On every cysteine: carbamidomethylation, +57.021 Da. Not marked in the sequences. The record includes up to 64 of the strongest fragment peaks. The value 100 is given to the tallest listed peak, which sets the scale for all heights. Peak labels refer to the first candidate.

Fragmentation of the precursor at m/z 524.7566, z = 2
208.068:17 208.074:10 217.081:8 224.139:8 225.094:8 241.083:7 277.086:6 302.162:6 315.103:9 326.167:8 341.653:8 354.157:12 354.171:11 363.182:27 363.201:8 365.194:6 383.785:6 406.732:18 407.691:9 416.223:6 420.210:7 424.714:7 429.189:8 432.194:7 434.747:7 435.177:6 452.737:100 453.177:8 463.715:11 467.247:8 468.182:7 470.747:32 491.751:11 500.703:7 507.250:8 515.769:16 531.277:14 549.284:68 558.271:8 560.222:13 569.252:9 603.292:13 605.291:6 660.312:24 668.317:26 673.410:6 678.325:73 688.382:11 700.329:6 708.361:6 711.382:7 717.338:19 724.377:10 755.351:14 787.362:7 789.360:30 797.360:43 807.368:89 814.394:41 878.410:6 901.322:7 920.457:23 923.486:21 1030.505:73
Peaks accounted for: 363.182 y3; 549.284 y5; 678.325 y6; 807.368 y7; 920.457 y8; 531.277 y5-H2O; 660.312 y6-H2O; 789.360 y7-H2O; 224.139 b2-H2O; 569.252 b5-H2O; 668.317 b6-H2O; 755.351 b7-H2O
Suggested sequence: QLEESVSEK
Conf.: 99%
PTMs: none; Molecular formula: C43H73N11O19; Precursor error: -9.3 ppm; Source protein: Kinesin family member 4A (KIF4A, A0A3Q1LNN6); Stretches of unproven order: S5-V6, S7-K9

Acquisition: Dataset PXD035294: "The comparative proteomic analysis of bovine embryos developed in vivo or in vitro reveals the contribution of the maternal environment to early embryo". Biological source: Bos taurus. The sample: material: pool of 4 embryos; time: 4-6 cell stage. Proteins were digested with trypsin. Spectra were acquired on timsTOF.